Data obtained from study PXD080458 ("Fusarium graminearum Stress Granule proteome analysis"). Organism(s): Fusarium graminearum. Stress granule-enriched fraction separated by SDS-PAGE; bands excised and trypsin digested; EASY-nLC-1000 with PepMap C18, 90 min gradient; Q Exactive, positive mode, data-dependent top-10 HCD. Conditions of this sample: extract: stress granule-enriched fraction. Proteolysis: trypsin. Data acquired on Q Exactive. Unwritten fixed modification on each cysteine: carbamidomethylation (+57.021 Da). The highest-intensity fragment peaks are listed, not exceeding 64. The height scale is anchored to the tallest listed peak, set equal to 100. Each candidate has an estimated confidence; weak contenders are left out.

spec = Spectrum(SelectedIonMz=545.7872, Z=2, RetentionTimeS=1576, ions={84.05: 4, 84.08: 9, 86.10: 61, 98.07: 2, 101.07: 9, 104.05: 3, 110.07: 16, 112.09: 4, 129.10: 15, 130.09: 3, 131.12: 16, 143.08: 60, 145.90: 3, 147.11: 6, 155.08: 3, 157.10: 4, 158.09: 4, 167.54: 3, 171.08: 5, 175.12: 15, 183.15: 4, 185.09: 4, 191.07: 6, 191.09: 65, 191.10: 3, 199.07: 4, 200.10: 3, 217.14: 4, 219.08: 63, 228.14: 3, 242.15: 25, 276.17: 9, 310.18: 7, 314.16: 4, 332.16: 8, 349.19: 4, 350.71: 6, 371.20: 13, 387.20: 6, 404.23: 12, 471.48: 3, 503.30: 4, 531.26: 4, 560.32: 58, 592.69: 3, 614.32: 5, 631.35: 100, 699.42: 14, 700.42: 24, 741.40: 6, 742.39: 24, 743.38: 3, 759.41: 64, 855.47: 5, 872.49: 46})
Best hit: SMLQAGVQTR [0.99]
Precursor mass error: -0.2 ppm
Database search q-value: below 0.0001
Protein match: ER membrane protein complex subunit 3 (FUG_LOCUS472491, A0A2H3H399)
Location: 160-169
Measured neutral mass: 1089.560 Da
Peak identities: Imm-Q-17 84.05, Imm-L/I 86.10, Imm-Q 101.07, Imm-M 104.05, Imm-R-17 112.09, int GV-28 129.10, int GV 157.10, y_1-17 158.09, y_1 175.12, a_2 191.09, int QA 200.10, b_2 219.08, int VQ 228.14, int LQ 242.15, y_2 276.17, b_3-18 314.16, b_3 332.16, y_7-18^2+ 371.20, y_3-17 387.20, y_3 404.23, y_4 503.30, b_5 531.26, y_5 560.32, y_6-17 614.32, y_6 631.35, y_7-18 741.40, y_7-17 742.39, y_7 759.41, y_8-17 855.47, y_8 872.49